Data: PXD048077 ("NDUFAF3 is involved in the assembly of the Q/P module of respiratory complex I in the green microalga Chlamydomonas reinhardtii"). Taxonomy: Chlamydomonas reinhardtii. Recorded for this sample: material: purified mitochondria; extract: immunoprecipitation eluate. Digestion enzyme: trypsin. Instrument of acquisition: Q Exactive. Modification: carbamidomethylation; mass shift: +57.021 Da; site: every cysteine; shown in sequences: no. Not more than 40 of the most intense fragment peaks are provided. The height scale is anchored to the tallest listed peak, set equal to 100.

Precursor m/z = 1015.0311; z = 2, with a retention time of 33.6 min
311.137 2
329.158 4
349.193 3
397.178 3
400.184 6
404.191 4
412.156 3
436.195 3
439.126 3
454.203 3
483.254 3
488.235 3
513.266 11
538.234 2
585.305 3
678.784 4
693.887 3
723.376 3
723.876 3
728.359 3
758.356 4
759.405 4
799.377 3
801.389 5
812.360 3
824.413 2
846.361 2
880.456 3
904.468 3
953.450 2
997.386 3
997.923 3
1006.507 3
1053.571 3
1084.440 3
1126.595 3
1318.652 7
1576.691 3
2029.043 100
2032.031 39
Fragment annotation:
  723.38 y12++
  400.18 b4
  513.27 b5 +L
  1126.60 b11
  824.41 b8-NH3
  880.46 b9-H2O
  1006.51 prec-NH3++
  2029.04 prec
  723.88 y12++ isotope
Candidate: AAEQLAKEGIDCEVINLR
Confidence: low, 60%